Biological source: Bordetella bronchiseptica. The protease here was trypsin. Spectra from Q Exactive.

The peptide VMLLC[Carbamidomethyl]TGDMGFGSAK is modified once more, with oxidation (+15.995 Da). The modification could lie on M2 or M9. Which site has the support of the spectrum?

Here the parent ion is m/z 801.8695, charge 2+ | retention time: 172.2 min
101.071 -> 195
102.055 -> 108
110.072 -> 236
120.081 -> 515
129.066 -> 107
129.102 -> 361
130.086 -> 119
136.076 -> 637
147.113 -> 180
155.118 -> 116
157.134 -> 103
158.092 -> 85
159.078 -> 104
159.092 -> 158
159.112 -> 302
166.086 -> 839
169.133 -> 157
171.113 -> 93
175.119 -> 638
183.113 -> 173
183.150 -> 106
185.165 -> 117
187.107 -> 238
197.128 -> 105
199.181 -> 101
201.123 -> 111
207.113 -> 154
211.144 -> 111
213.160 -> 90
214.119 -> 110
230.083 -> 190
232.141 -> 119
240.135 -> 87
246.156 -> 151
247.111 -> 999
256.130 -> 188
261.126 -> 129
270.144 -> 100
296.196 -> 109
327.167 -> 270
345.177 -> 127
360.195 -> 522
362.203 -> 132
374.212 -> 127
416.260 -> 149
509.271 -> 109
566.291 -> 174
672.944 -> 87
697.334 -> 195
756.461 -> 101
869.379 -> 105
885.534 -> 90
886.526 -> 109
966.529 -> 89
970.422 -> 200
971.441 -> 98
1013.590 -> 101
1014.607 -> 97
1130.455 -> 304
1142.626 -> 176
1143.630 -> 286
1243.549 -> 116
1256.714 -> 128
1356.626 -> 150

The signal assigned to b2+ at 247.111, b3+ at 360.195 and y11+ at 1130.455 is compatible with M2 and not with M9. The modification is placed on M2, which gives VM[Oxidation]LLC[Carbamidomethyl]TGDMGFGSAK.

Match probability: 99%
Fragment annotation: 120.08 imm. F, 129.10 y1-H2O+, 130.09 y1-NH3+, 147.11 y1+, 183.11 b2-CH4SO+, 201.12 y2-NH3+, 247.11 b2+, 296.20 b3-CH4SO+, 345.18 y4-NH3+, 360.20 b3+, 362.20 y4+, 374.21 internal-M[Oxidation]LL, 509.27 y5+, 566.29 y6+, 697.33 y7+, 869.38 y9+, 970.42 y10+, 1130.46 y11+, 1243.55 y12+, 1356.63 y13+